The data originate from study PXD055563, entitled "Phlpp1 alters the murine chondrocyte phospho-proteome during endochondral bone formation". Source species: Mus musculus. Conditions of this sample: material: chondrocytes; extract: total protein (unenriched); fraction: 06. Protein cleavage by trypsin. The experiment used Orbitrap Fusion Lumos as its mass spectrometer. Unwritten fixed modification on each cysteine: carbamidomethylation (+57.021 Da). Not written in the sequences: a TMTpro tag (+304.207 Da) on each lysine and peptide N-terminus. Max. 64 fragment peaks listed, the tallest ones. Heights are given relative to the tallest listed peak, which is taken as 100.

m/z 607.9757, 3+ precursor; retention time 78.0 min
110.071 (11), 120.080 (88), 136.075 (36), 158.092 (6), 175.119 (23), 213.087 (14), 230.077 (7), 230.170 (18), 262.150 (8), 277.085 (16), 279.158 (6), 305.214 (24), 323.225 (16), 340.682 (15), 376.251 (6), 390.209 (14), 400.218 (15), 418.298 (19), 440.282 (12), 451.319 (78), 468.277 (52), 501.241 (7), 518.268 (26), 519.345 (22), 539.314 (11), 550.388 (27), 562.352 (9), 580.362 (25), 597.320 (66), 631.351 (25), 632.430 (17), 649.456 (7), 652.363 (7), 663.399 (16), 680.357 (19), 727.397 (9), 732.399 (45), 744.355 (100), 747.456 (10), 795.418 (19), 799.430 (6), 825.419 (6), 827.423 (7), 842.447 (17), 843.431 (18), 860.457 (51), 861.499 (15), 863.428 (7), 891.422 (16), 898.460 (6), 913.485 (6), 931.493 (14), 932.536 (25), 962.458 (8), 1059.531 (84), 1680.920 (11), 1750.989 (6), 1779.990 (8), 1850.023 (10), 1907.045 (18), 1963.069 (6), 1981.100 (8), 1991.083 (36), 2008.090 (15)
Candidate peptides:
* YEM[Oxidation]FAQTLQQSR, probability 99%
Mods: oxidation on M3 | Formula: C73[13C]7H125N19[15N]2O25S | Measured neutral mass: 1820.905 Da | Order taken from the database: none
Assignments: 120.080: F immonium, 136.075: Y immonium, 158.092: y1-NH3, 175.119: y1, 262.150: y2, 277.085: internal-EM[Oxidation], 305.214: intact tag, 390.209: y3, 440.282: a1, 468.277: b1, 501.241: y4-NH3, 518.268: y4, 597.320: b2, 631.351: y5, 680.357: b3-CH4SO, 732.399: y6, 744.355: b3, 827.423: b4-CH4SO, 842.447: y7-H2O, 843.431: y7-NH3, 860.457: y7, 863.428: a4, 891.422: b4, 898.460: b5-CH4SO, 913.485: y8-H2O, 931.493: y8, 962.458: b5